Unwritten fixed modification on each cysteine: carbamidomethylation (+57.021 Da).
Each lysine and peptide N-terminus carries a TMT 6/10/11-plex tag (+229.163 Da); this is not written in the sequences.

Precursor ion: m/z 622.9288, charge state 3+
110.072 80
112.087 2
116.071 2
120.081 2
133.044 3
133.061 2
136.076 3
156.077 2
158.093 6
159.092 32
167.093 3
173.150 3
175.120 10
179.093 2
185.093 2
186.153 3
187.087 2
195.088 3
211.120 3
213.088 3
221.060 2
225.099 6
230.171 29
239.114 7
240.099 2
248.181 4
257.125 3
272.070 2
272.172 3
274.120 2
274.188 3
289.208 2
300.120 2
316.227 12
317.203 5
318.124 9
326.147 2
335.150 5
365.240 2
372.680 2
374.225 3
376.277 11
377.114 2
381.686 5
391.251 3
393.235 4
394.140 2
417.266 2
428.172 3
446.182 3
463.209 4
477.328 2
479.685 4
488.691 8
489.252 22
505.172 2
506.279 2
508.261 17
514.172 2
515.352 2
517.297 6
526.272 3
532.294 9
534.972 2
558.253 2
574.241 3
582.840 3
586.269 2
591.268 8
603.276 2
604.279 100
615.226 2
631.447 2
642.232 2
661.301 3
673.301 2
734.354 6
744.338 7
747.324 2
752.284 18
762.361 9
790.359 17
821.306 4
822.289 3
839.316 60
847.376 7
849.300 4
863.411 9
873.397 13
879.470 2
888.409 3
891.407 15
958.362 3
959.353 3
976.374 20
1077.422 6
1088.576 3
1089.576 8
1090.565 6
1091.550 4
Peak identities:
175.12: y1
335.15: y2
463.21: y3
752.28: y5
839.32: y6
976.37: y7
488.69: y7++
1077.42: y8
317.20: b1
374.23: b2
489.25: b3
604.28: b4
790.36: b5
891.41: b6
558.25: b8++
158.09: y1-NH3
318.12: y2-NH3
446.18: y3-NH3
574.24: y4-H2O
821.31: y6-H2O
822.29: y6-NH3
958.36: y7-H2O
959.35: y7-NH3
479.69: y7-H2O++
586.27: b4-H2O
873.40: b6-H2O
289.21: a1
762.36: a5
863.41: a6
211.12: TH-CO internal
225.10: HS internal
239.11: TH internal
326.15: THS internal
377.11: SCQ[Deamidated] internal
505.17: SCQ[Deamidated]Q internal
514.17: HSCQ[Deamidated] internal
110.07: imm H
112.09: imm R-NH3
133.04: imm C(cam)
159.09: imm W
230.17: cleaved tag
Peptide call: SGDN[Deamidated]WTHSCQ[Deamidated]QCR
Certainty: 95%
Precursor error: +1.2 ppm | Source protein: Protein kinase C-binding protein NELL1 (Nell1, Q2VWQ2) | Protein's organism: Mus musculus | Neutral mass: 1865.765 Da | Order taken from the database: C9-Q10

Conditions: Origin (species): Mus musculus. The study examines signaling changes underlying beta-cell dysfunction in obese diabetic db/db mice and their recovery toward a normal phenotype when moved from a hyperglycemic to a euglycemic environment. Pancreatic islets from db/db and wild-type mice were profiled by TMT-based quantitative phosphoproteomics and sialylated N-glycopeptide proteomics. Sample details: strain: C57BL/6J; material: pancreatic islets.